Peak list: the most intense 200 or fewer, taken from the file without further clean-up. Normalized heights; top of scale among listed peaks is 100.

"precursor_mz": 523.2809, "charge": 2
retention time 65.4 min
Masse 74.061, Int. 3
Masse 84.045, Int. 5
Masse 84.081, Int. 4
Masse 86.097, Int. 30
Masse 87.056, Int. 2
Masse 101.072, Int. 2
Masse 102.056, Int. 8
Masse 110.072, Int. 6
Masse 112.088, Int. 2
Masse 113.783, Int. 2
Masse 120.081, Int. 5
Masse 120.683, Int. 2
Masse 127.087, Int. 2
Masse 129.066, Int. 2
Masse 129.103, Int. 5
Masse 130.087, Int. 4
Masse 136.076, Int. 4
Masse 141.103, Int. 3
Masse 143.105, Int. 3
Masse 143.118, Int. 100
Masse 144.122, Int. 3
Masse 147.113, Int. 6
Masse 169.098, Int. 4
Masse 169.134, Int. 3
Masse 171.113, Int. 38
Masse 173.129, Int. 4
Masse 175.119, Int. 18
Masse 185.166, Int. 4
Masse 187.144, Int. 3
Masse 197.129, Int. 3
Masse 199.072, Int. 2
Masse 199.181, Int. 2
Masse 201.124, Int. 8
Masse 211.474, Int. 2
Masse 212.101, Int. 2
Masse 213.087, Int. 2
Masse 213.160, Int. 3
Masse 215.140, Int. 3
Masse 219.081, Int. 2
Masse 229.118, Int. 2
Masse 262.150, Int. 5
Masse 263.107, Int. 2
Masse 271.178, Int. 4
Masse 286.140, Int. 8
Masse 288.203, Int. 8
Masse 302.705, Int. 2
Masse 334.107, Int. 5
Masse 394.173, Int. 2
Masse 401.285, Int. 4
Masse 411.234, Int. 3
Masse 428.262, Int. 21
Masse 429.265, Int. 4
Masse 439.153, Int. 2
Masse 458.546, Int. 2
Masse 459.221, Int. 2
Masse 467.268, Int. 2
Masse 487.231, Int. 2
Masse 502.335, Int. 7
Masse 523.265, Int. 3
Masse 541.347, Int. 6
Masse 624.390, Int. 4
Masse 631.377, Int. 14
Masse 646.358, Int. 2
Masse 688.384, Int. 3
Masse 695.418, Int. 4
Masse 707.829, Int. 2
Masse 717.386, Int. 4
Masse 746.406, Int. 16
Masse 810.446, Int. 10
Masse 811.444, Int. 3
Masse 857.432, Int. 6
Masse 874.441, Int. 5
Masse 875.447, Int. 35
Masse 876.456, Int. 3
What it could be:
1. AVEDETLLR	near certain
Monoisotopic mass: 1044.5451 Da
Precursor mass error: +2.0 ppm
Cleavages seen: 7 of 8
Observed mass: 1044.547 Da
Order not shown by the fragments: A1-V2
Assignments:
mz,ion
175.119,y1 +R
288.203,y2 +L
401.285,y3 +L
502.335,y4 +T
631.377,y5 +E
746.406,y6 +D
875.447,y7 +E
171.113,b2 +AV
271.178,y2-17
857.432,y7-18
143.118,a2
187.144,int. TL-28
197.129,int. TL-18
201.124,int. VE-28
215.140,int. TL
229.118,int. VE
74.061,imm(T)
84.045,imm(E-18)
86.097,imm(L/I)
102.056,imm(E)
112.088,imm(R-17)
144.122,a2 13C
876.456,y7 13C

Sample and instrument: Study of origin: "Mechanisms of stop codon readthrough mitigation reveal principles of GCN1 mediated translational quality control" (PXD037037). The study covers Caenorhabditis elegans and Homo sapiens. The protease here was trypsin. Peptides were fragmented with HCD and the spectra were recorded on Q Exactive HF.